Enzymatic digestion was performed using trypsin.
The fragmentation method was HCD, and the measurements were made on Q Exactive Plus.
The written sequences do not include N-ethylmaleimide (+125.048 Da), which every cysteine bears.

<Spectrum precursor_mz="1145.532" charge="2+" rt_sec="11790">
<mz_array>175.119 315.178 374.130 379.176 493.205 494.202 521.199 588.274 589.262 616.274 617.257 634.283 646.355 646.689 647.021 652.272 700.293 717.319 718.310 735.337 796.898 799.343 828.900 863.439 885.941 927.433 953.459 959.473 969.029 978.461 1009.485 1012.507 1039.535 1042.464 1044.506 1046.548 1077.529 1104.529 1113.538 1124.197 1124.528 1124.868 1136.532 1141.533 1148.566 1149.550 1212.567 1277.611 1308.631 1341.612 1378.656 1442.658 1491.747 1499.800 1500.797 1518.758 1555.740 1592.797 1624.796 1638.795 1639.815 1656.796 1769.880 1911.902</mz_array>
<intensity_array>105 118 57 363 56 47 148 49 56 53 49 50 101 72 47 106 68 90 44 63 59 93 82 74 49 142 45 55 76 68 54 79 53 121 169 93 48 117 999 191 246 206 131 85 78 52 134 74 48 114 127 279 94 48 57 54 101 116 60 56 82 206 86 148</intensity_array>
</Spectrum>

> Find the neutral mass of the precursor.
M = (m/z − 1.00728) × 2 = 2289.049 Da.

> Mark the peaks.
175.12 y1 | 379.18 y3 | 494.20 y4 | 652.27 y6 | 799.34 y7 | 927.43 y8 | 1042.46 y9 | 1141.53 y10 | 1212.57 y11 | 1341.61 y12 | 1442.66 y13 | 1555.74 y14 | 1656.80 y15 | 828.90 y15^2+ | 1769.88 y16 | 1044.51 y19^2+ | 374.13 b4 | 521.20 b5 | 634.28 b6 | 735.34 b7 | 1149.55 b11 | 1491.75 b14 | 1638.80 b15 | 1911.90 b18 | 315.18 y3-CH4SO | 588.27 y6-CH4SO | 863.44 y8-CH4SO | 978.46 y9-CH4SO | 1077.53 y10-CH4SO | 1148.57 y11-CH4SO | 1277.61 y12-CH4SO | 1378.66 y13-CH4SO | 1592.80 y15-CH4SO | 796.90 y15-CH4SO^2+ | 1012.51 y19-CH4SO^2+ | 616.27 b6-H2O | 617.26 b6-NH3 | 717.32 b7-H2O | 718.31 b7-NH3 | 493.21 a5 | 1113.54 prec-CH4SO^2+ | 1136.53 prec-H2O^2+

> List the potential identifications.
SDGNFLTLTEAVDKFSADGM[Oxidation]R
Posterior probability: 0.99
Close rivals: nothing close